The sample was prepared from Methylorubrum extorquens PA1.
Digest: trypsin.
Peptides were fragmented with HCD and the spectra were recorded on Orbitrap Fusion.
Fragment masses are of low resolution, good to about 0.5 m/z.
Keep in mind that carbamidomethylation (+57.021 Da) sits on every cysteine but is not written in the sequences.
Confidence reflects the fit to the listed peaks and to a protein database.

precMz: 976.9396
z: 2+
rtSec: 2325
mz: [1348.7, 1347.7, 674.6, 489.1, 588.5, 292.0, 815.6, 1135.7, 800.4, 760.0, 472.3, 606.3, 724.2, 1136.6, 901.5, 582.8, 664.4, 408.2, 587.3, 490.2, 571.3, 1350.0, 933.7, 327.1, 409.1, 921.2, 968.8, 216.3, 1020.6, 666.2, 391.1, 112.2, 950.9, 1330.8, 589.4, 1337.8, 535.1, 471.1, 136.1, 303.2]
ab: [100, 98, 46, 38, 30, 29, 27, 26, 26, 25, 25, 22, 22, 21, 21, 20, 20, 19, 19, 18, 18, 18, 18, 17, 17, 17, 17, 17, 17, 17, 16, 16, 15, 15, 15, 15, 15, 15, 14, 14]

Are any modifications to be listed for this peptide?
No, there is none to report.

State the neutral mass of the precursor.
From (m/z − 1.00728) × 2 we get 1951.865 Da.

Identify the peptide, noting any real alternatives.
SQGYAVPDSFTHGSSEQR
ID confidence: 99%

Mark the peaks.
- 303.2: y2
- 901.5: y8
- 1135.7: y10
- 1347.7: y12
- 724.2: y13 2+
- 933.7: y17 2+
- 216.3: b2
- 408.2: a4
- 606.3: y5 or b6
- 674.6: y12 2+ or b13 2+
- 800.4: y7 or b8-H2O
- 136.1: immonium Y
- 1136.6: y10 iso1
- 1348.7: y12 iso1

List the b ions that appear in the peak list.
b2.

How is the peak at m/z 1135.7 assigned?
m/z 1135.7 represents y10, namely the last 10 residues (SFTHGSSEQR), charge 1+.